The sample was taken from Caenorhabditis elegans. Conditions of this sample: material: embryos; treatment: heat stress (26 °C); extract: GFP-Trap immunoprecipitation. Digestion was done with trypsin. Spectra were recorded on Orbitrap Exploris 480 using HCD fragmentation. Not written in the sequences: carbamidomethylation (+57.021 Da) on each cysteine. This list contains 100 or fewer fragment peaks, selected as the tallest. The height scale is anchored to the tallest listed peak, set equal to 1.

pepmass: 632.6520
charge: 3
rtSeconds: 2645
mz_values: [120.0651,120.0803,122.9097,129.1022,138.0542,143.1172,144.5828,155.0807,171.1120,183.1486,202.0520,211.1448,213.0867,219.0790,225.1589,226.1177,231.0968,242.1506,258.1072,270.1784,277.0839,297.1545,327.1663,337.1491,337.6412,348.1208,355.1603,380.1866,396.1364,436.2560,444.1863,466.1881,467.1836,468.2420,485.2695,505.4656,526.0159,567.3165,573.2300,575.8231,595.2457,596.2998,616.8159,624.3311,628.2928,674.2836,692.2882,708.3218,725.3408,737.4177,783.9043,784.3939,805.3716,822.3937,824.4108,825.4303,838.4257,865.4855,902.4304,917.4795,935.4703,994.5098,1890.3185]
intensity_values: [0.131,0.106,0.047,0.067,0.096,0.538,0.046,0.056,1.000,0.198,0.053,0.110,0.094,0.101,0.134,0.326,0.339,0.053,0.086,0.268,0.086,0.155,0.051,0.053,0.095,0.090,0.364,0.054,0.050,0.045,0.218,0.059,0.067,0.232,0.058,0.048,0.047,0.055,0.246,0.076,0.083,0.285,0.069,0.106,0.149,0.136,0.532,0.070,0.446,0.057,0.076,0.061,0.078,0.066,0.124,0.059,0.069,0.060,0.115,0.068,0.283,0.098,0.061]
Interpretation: AVVPGAEIQEPLPQAM(ox)ET
P(correct): 0.99
PTMs: oxidation on M16
Calculated monoisotopic mass: 1894.9346 Da
Share of listed intensity explained: 65%
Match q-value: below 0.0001
Protein: Peptidyl-prolyl cis-trans isomerase E (cyn-13, Q9U2S6)
Position in protein: 314-331
Neutral mass: 1894.934 Da
Peak labels:
171.1120  b2
143.1172  a2
692.2882  y6
355.1603  internal-QEP
231.0968  y2-H2O
226.1177  internal-PGA
596.2998  internal-PGAEIQ
270.1784  b3
573.2300  internal-PQAM(ox)E
468.2420  internal-IQEP
444.1863  internal-PQAM(ox)
297.1545  internal-PQA
628.2928  y6-CH4SO
674.2836  y6-H2O
120.0651  y1
902.4304  y8
624.3311  b7
994.5098  b10
348.1208  internal-AM(ox)E
258.1072  internal-GAE
595.2457  y5
805.3716  y7
838.4257  y8-CH4SO
467.1836  y4
865.4855  b9
737.4177  b8
337.1491  internal-QEP-H2O
396.1364  y3
436.2560  internal-PLPQ